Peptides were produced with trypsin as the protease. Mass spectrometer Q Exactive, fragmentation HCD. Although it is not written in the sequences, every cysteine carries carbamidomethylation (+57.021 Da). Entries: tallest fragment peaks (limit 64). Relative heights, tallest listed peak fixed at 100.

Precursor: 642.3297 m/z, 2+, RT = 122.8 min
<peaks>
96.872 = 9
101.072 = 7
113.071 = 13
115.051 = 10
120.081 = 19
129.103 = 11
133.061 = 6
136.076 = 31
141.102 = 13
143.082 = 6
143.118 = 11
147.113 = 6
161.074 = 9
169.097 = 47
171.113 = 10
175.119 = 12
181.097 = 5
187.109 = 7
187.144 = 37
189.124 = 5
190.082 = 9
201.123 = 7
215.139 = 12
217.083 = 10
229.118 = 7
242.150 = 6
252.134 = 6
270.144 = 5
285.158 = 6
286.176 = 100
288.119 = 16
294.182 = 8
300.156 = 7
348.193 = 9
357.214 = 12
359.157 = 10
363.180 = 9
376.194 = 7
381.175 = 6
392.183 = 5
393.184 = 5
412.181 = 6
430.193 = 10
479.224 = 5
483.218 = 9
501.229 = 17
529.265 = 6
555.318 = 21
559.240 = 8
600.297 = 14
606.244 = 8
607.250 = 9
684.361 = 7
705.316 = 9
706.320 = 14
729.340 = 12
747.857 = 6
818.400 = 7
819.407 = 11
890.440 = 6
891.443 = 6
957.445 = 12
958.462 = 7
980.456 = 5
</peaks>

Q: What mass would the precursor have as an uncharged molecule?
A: 1282.645 Da [(m/z − 1.00728) × 2].

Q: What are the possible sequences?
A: TDAAAAVEPTAPAV (near certain, 99%)

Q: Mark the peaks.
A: y2-H2O 171.113; y2 189.124; b2 217.083; AAV internal 242.150; PTA-H2O internal 252.134; PTA internal 270.144; AAAA internal 285.158; y3 286.176; b3 288.119; AVE internal 300.156; y4 357.214; b4 359.157; b5-H2O 412.181; b5 430.193; b6-H2O 483.218; b6 501.229; y6 555.318; b7 600.297; y7 684.361; b8 729.340; b11-H2O 980.456